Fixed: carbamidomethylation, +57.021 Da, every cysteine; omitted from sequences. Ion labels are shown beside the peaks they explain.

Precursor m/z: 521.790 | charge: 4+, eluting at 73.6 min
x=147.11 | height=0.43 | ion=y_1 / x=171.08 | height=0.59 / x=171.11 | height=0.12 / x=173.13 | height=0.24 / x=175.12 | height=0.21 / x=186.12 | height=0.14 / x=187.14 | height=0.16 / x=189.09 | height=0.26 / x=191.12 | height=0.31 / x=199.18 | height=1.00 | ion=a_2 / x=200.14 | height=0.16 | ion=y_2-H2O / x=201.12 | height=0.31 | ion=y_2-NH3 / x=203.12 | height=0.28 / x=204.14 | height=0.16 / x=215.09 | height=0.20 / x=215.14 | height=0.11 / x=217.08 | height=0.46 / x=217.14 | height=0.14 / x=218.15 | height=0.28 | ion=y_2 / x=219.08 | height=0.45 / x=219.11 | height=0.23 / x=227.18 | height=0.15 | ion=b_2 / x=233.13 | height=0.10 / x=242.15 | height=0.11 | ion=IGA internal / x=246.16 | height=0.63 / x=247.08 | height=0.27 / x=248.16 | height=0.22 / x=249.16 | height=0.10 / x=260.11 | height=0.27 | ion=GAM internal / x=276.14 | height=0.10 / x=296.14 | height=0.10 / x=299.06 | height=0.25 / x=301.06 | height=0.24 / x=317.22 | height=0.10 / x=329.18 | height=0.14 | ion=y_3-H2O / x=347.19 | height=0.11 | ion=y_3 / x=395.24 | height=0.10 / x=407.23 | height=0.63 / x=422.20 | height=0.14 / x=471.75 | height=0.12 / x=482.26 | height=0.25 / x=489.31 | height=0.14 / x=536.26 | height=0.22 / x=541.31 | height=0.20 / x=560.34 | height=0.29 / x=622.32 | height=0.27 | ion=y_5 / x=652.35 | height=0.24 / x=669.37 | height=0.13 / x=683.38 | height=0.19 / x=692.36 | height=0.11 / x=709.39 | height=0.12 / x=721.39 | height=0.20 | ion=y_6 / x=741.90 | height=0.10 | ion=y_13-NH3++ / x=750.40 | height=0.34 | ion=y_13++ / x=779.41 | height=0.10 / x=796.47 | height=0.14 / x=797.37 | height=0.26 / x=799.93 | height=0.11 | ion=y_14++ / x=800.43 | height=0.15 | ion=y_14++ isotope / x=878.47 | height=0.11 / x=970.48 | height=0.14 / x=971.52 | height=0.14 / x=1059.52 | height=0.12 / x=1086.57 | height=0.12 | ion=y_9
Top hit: LIGAMVN[Deamidated]GLKDHLVFQEAK [0.95]
Mods: deamidation on N7 | Molecular formula: C94H154N24O27S | Monoisotopic mass: 2083.1136 Da | Backbone bonds with an ion: 9 of 18 | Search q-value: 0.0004 | Precursor neutral mass: 2083.131 Da

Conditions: Species in the dataset: Candidatus Kuenenia stuttgartensis and Candidatus Brocadia sapporoensis. Recorded for this sample: material: enrichment culture biomass. enzyme=trypsin. Data were collected with HCD fragmentation on Q Exactive.